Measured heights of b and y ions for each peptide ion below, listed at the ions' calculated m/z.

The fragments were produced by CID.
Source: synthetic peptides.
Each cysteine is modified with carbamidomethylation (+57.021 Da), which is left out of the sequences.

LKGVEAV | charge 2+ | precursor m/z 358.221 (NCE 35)
	118.086	260 <y1>
	189.123	260 <y2>
	242.186	280 <b2>
	299.682	290 <b6^2+>
	318.166	180 <y3>
	398.276	230 <b4>
	474.256	230 <y5>
	527.319	370 <b5>
	598.356	999 <b6>
	602.351	120 <y6>

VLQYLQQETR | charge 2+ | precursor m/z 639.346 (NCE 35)
	213.160	50 <b2>
	276.167	120 <y2>
	331.167	10 <y5^2+>
	341.218	170 <b3>
	387.709	30 <y6^2+>
	405.209	170 <y3>
	504.282	130 <b4>
	533.268	999 <y4>
	589.812	140 <y9^2+>
	617.366	350 <b5>
	661.326	490 <y5>
	745.424	150 <b6>
	774.410	340 <y6>
	873.483	110 <b7>
	937.474	629 <y7>
	1002.525	130 <b8>
	1065.532	200 <y8>
	1103.573	70 <b9>

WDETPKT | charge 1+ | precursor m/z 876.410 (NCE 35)
	248.160	40 <y2>
	302.114	40 <b2>
	345.213	999 <y3>
	431.156	30 <b3>
	446.261	240 <y4>
	532.204	190 <b4>
	575.304	729 <y5>
	629.257	60 <b5>
	690.330	70 <y6>
	757.352	619 <b6>

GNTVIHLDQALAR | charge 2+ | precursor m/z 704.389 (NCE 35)
	246.156	30 <y2>
	273.119	50 <b3>
	337.185	10 <y6^2+>
	359.240	20 <y3>
	368.211	20 <b7^2+>
	372.188	80 <b4>
	393.727	10 <y7^2+>
	430.277	40 <y4>
	462.257	210 <y8^2+>
	485.272	40 <b5>
	489.754	20 <b9^2+>
	518.799	180 <y9^2+>
	525.272	10 <b10^2+>
	558.336	270 <y5>
	568.333	100 <y10^2+>
	581.814	50 <b11^2+>
	617.333	90 <b12^2+>
	618.857	90 <y11^2+>
	622.331	210 <b6>
	673.363	460 <y6>
	675.878	629 <y12^2+>
	735.415	180 <b7>
	786.447	380 <y7>
	850.442	160 <b8>
	923.506	999 <y8>
	978.500	30 <b9>
	1036.590	470 <y9>
	1049.537	30 <b10>
	1135.658	40 <y10>
	1162.621	50 <b11>
	1233.659	80 <b12>

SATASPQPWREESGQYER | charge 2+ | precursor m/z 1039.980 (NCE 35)
	418.193	60 <b5>
	467.225	80 <y3>
	577.265	30 <y9^2+>
	595.283	30 <y4>
	643.305	30 <b7>
	652.305	120 <y5>
	714.331	30 <b13^2+>
	718.831	170 <y11^2+>
	739.337	999 <y6>
	740.357	280 <b8>
	742.842	30 <b14^2+>
	806.871	20 <b15^2+>
	831.387	360 <y13^2+>
	868.380	350 <y7>
	874.903	130 <y14^2+>
	888.403	10 <b16^2+>
	910.422	150 <y15^2+>
	926.437	20 <b9>
	952.924	30 <b17^2+>
	960.945	110 <y16^2+>
	996.464	70 <y17^2+>
	997.422	250 <y8>
	1082.538	130 <b10>
	1153.523	30 <y9>
	1211.580	270 <b11>
	1339.603	20 <y10>
	1340.623	779 <b12>
	1427.655	90 <b13>
	1436.655	60 <y11>
	1484.676	70 <b14>
	1612.735	140 <b15>
	1661.767	20 <y13>
	1748.799	30 <y14>
	1775.798	80 <b16>
	1904.841	430 <b17>

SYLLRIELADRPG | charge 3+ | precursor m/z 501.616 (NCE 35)
	173.092	90 <y2>
	222.614	20 <y4^2+>
	258.132	10 <y5^2+>
	314.674	90 <y6^2+>
	317.190	10 <b5^2+>
	329.193	50 <y3>
	373.732	160 <b6^2+>
	379.196	60 <y7^2+>
	435.738	60 <y8^2+>
	438.253	360 <b7^2+>
	444.220	340 <y4>
	477.271	110 <b4>
	494.795	120 <b8^2+>
	515.257	350 <y5>
	530.313	450 <b9^2+>
	587.827	60 <b10^2+>
	626.872	10 <y11^2+>
	628.341	120 <y6>
	633.372	110 <b5>
	665.878	999 <b11^2+>
	714.404	70 <b12^2+>
	746.456	80 <b6>
	757.384	60 <y7>
	870.468	10 <y8>
	875.499	200 <b7>

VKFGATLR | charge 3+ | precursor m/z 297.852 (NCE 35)
	144.605	20 <y2^2+>
	175.119	90 <y1>
	195.129	260 <y3^2+>
	228.171	70 <b2>
	230.648	20 <y4^2+>
	252.152	270 <b5^2+>
	259.158	10 <y5^2+>
	288.203	539 <y2>
	302.676	20 <b6^2+>
	332.692	599 <y6^2+>
	359.218	20 <b7^2+>
	375.239	30 <b3>
	389.251	779 <y3>
	396.740	999 <y7^2+>
	432.261	50 <b4>
	460.288	40 <y4>
	503.298	70 <b5>
	517.309	20 <y5>

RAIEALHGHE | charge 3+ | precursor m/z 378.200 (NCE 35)
	240.104	555 <y4^2+>
	285.119	222 <y2>
	296.646	222 <y5^2+>
	327.700	111 <b6^2+>
	332.164	555 <y6^2+>
	341.230	666 <b3>
	342.141	444 <y3>
	396.230	222 <b7^2+>
	396.685	222 <y7^2+>
	424.741	111 <b8^2+>
	453.227	777 <y8^2+>
	470.272	444 <b4>
	479.200	999 <y4>
	488.746	444 <y9^2+>
	493.270	444 <b9^2+>
	541.309	555 <b5>
	654.393	222 <b6>

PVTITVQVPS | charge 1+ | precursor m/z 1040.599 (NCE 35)
	411.260	10 <b4>
	512.308	20 <b5>
	611.376	60 <b6>
	739.435	160 <b7>
	838.503	999 <b8>
	935.556	270 <b9>